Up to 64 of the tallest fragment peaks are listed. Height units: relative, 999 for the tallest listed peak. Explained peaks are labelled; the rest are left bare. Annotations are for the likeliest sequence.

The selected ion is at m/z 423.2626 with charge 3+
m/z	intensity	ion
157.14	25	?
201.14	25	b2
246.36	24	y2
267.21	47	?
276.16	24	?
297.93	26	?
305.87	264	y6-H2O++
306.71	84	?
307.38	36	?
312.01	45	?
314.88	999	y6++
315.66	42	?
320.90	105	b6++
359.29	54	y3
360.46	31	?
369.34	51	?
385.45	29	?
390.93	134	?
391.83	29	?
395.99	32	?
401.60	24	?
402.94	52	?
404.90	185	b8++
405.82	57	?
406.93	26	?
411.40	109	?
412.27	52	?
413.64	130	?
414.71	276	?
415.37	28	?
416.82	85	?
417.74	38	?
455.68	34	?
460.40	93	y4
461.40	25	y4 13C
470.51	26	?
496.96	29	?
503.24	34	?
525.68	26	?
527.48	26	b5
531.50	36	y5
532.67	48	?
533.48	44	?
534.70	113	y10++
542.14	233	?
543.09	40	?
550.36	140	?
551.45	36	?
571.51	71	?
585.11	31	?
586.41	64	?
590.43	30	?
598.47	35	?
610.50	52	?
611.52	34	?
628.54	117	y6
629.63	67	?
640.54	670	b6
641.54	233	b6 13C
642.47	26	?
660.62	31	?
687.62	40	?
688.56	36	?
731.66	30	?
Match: VTKPTIPATIAR (firm, 99%)
Modified residues: none; Chemical formula: C57H102N16O16; Error: -0.0 ppm; Explained intensity: 52%; Neutral mass: 1266.766 Da

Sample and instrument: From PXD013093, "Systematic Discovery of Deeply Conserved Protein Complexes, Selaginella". Sample species: Selaginella moellendorffii. Experimental condition: run type: fraction series; material: green tissue; extract: native protein extract, size exclusion chromatography; fraction: SEC fraction 03. Proteolysis was carried out with trypsin. Acquisition instrument: Orbitrap Fusion Lumos. MS2 resolution: low (0.5 m/z tolerance).